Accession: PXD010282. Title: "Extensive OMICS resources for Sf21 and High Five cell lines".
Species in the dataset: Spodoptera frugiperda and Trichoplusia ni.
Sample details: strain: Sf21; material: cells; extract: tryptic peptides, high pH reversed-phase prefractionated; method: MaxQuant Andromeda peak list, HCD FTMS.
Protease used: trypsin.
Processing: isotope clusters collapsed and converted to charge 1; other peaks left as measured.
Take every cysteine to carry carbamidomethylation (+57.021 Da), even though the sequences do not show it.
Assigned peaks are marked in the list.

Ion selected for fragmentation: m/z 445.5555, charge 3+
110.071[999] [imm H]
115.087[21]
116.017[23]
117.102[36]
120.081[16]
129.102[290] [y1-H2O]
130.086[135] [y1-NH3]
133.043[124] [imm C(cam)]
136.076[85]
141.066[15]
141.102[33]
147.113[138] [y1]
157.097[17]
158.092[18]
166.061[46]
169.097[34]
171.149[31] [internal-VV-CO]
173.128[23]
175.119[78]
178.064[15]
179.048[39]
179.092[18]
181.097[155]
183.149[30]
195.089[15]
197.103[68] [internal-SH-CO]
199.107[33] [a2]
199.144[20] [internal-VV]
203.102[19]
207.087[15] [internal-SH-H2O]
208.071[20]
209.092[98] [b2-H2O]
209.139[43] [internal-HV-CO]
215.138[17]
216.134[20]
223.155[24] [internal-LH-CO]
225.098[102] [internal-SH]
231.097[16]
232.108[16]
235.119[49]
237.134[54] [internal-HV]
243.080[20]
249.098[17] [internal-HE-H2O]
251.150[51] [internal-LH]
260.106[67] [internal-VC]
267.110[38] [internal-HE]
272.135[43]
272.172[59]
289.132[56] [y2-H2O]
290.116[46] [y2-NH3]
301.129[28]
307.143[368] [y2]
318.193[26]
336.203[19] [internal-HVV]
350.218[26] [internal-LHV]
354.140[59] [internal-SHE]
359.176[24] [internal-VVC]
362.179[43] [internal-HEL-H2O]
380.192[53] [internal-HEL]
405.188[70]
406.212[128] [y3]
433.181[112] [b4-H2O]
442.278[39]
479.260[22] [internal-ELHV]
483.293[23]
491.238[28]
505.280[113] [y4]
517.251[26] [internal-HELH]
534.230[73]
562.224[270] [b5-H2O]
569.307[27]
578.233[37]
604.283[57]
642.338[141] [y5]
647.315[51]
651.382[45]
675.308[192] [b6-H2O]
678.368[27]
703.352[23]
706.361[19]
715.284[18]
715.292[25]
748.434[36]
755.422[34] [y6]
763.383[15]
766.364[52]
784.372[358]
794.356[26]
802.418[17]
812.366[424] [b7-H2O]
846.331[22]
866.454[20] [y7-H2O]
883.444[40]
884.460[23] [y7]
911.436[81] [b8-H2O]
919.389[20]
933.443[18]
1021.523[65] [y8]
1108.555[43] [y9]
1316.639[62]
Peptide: EPSHELHVVCK
Est. probability: 99%
Mods: only the fixed ones; Molecular formula: C57H91N17O18S; Calculated mass: 1333.6449 Da; Precursor mass error: -0.1 ppm; Matched intensity: 68%; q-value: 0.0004; Source protein: SFRICE_015948 (LOC118269642, A0A2H1WAH8); Organism: Spodoptera frugiperda; Neutral mass: 1333.645 Da